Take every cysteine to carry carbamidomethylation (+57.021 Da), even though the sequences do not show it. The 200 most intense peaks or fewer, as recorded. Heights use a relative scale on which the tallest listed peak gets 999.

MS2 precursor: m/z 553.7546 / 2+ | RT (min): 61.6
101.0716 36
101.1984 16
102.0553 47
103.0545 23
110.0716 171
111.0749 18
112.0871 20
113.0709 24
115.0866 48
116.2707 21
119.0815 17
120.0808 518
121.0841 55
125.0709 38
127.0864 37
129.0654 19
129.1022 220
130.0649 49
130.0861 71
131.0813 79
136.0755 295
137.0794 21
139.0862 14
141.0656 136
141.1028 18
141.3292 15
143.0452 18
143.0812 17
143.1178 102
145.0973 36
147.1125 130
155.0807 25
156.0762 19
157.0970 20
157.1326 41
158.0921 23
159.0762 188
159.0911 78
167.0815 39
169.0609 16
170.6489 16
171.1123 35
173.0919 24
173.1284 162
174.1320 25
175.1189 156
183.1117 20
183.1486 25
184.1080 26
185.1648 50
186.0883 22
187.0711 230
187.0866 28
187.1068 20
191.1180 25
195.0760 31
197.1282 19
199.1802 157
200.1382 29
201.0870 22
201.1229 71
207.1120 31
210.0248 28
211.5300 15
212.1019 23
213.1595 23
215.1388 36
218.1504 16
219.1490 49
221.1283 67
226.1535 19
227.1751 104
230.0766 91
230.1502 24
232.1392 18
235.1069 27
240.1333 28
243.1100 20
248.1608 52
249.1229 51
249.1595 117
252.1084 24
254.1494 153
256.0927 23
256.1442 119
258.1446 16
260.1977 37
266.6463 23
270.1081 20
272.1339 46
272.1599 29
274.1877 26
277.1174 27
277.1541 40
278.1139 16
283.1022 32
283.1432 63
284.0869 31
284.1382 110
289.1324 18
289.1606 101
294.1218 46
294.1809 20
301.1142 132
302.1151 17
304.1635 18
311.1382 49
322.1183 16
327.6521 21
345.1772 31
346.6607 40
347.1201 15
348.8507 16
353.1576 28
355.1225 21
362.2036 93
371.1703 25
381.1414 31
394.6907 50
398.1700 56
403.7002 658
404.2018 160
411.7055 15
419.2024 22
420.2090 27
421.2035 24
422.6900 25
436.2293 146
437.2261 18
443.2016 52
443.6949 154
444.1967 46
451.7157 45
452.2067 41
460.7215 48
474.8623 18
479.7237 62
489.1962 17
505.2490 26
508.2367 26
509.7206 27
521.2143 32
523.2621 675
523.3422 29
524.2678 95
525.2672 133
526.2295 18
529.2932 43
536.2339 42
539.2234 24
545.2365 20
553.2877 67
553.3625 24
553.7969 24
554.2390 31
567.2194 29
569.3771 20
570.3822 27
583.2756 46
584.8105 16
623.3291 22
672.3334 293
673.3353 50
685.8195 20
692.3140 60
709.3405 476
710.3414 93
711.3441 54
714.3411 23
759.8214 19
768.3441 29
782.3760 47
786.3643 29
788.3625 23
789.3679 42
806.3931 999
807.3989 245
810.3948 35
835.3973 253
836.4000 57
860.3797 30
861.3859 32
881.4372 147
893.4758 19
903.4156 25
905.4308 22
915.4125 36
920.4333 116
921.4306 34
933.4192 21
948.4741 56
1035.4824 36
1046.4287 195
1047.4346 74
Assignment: ADNPWSFNR
Match confidence: confident, 99%
Molecular formula: C49H67N15O15; Precursor mass error: +0.5 ppm; Bonds covered: 7 of 8; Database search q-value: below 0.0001
Annotation: 175.1189 [y_1], 289.1606 [y_2], 436.2293 [y_3], 523.2621 [y_4], 709.3405 [y_5], 806.3931 [y_6], 403.7002 [y_6++], 920.4333 [y_7], 460.7215 [y_7++], 187.0711 [b_2], 301.1142 [b_3], 398.1700 [b_4], 158.0921 [y_1-NH3], 272.1339 [y_2-NH3], 419.2024 [y_3-NH3], 505.2490 [y_4-H2O], 692.3140 [y_5-NH3], 346.6607 [y_5-NH3++], 789.3679 [y_6-NH3], 394.6907 [y_6-H2O++], 903.4156 [y_7-NH3], 451.7157 [y_7-H2O++], 452.2067 [y_7-NH3++], 509.7206 [y_8-NH3++], 169.0609 [b_2-H2O], 283.1022 [b_3-H2O], 284.0869 [b_3-NH3], 381.1414 [b_4-NH3], 567.2194 [b_5-NH3], 159.0762 [a_2], 545.2365 [prec-NH3++], 184.1080 [NP-CO internal], 207.1120 [SF-CO internal], 212.1019 [NP internal], 230.0766 [DN internal], 235.1069 [SF internal], 256.1442 [PW-CO internal], 284.1382 [PW internal], 353.1576 [PWS-H2O internal], 371.1703 [PWS internal], 112.0871 [R-NH3 immonium], 120.0808 [F immonium], 159.0911 [W immonium], 121.0841 [F immonium isotope], 302.1151 [b_3 isotope], 404.2018 [y_6++ isotope], 524.2678 [y_4 isotope], 710.3414 [y_5 isotope], 711.3441 [y_5 2nd isotope], 807.3989 [y_6 isotope], 921.4306 [y_7 isotope]
Likely interfering peptide: ASLYFYNTK (2+), giving 147.1125 [y_1], 248.1608 [y_2], 272.1599 [b_3], 362.2036 [y_3], 525.2672 [y_4], 672.3334 [y_5], 835.3973 [y_6]

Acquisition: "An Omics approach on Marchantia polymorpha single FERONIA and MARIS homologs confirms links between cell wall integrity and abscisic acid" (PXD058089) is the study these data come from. Organism(s): Marchantia polymorpha. The sample: run type: fraction series; material: thallus with rhizoids; pooled conditions: Tak-1, Tak-2, Mpfer-1, Mpmri-1; extract: strong cation exchange fractionation; fraction: SCX fraction 8. The digest was prepared with trypsin. Peptides were fragmented with HCD and the spectra were recorded on Q Exactive Plus.